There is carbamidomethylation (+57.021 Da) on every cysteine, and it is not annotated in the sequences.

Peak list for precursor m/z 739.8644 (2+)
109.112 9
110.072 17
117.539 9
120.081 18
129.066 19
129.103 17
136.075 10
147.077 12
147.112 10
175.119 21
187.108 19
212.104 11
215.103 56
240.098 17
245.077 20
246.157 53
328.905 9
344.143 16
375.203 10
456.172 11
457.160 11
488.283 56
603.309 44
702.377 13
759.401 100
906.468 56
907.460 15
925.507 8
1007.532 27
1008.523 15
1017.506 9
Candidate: VDEQTFGVDLEAR
Confidence in the match: very likely
Other candidates: none close
Chemical formula: C63H99N17O24
Calculated monoisotopic mass: 1477.7049 Da
Mass error: +6.3 ppm
Bonds covered: 10 of 12
Source protein: Rho-GTPase-activating protein 8 (SMACR_06590, A0A8S9A0T3)
Position in protein: 465-477
Protein's organism: Sordaria macrospora
Fragment assignments:
imm F	120.081
y1+	175.119
a2+	187.108
b2+	215.103
internal DE	245.077
y2+	246.157
b3+	344.143
y3+	375.203
y4+	488.283
y5+	603.309
y6+	702.377
y7+	759.401
y8+	906.468

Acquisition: The sample originates from Sordaria macrospora. Recorded for this sample: material: mycelium, biotin affinity-enriched proteins; medium: Biomalt maize medium. The sample was digested using trypsin. Acquisition instrument: Q Exactive HF. Fragment m/z values are singly charged equivalents where a charge could be assigned, and as recorded otherwise.